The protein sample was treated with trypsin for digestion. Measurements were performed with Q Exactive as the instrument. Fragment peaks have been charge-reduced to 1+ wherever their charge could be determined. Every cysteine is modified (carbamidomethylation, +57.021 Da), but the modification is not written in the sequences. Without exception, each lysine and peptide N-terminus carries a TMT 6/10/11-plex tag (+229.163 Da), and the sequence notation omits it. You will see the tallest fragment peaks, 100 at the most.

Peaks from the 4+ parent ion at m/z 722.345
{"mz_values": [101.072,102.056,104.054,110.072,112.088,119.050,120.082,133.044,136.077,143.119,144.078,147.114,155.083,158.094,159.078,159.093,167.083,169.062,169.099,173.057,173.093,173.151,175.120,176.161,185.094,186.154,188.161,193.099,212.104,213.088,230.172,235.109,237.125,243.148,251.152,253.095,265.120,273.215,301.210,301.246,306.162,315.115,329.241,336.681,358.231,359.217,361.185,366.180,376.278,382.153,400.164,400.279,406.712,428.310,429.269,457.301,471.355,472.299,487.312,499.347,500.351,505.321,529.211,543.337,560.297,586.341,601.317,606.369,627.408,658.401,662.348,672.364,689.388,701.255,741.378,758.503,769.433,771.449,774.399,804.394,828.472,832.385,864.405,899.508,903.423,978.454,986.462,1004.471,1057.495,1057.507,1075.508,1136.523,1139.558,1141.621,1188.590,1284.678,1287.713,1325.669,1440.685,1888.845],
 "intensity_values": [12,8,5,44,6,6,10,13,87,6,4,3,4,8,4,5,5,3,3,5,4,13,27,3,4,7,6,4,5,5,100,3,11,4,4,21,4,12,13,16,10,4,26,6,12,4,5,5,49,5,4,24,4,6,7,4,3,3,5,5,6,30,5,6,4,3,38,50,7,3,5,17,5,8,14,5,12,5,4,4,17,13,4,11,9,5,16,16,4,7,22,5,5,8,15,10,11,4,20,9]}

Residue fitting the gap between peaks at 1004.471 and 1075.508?
It works out to 71.037, which fits alanine (A) (residue mass 71.037).

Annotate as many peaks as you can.
376.278: y1 +K, 505.321: y2 +E, 606.369: y3 +T, 769.433: y4 +Y, 358.231: b1 +Q, 429.269: b2 +A, 601.317: b4 +GD, 832.385: b6 +AC, 903.423: b7 +A, 1004.471: b8 +T, 1075.508: b9 +A, 1188.590: b10 +I, 1440.685: b12 +HD, 1888.845: b16, 487.312: y2-18, 986.462: b8-18, 1057.495: b9-18, 804.394: a6, 155.083: internal AT-18, 173.057: internal GD, 173.093: internal AT, 237.125: internal TY-28, 251.152: internal IH, 253.095: internal HD, 265.120: internal TY, 366.180: internal IHD, 400.164: internal HDF, 529.211: internal HDFE, 101.072: imm Q, 102.056: imm E, 110.072: imm H, 120.082: imm F, 133.044: imm C(cam), 136.077: imm Y, 230.172: whole tag

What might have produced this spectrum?
#1 QAGDACATAIHDFEGDQTYTEK 99%

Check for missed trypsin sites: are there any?
The peptide contains none.